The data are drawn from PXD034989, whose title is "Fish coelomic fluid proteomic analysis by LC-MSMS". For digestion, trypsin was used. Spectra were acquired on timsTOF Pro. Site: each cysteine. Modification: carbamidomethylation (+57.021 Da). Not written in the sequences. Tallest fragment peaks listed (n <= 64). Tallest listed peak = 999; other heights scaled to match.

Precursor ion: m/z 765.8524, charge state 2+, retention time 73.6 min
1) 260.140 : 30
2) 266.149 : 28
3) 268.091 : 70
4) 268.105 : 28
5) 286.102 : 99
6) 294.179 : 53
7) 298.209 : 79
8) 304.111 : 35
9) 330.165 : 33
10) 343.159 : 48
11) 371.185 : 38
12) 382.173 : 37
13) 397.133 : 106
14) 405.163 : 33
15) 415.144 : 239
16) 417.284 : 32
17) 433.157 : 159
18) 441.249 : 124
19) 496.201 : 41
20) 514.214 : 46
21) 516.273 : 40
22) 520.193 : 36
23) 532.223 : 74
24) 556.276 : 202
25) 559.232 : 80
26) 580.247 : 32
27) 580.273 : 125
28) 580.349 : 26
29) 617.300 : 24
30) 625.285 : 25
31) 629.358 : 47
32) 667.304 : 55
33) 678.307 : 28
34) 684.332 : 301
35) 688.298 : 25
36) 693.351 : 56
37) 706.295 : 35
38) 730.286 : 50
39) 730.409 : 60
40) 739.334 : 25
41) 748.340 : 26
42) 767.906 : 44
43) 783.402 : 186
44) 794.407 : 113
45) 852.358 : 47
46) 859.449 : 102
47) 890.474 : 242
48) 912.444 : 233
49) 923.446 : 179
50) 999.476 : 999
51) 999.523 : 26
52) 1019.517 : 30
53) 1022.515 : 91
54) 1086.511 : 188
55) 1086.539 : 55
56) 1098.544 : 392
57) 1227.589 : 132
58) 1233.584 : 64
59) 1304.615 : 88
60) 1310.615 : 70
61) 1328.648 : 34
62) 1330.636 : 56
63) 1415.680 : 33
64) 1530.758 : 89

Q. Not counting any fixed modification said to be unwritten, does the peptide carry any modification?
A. No, there is none to report.

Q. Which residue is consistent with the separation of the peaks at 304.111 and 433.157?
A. The separation is 129.046, consistent with glutamate (E) at residue mass 129.043.

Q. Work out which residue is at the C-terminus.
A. K, that is, lysine.

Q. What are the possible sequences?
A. DSTEVSEVQDFFK
ID confidence: confident, 99%

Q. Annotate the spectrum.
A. b3-18 (286.102) | y2 (294.179) | b3 (304.111) | internal TEV (330.165) | internal VQD (343.159) | a4 (405.163) | b4-18 (415.144) | b4 (433.157) | y3 (441.249) | b5-18 (514.214) | b5 (532.223) | y4 (556.276) | y5-17 (667.304) | y5 (684.332) | b7-18 (730.286) | y6 (783.402) | y7 (912.444) | y8 (999.476) | y9 (1098.544) | y10 (1227.589) | y11-18 (1310.615) | y11 (1328.648) | y12 (1415.680)

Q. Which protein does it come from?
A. Protein disulfide-isomerase (LOC110535409, A0A8C7NZW7, Oncorhynchus mykiss), residues 397 to 409 (shared; other genes: 4).

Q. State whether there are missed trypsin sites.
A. Missed cleavages: none.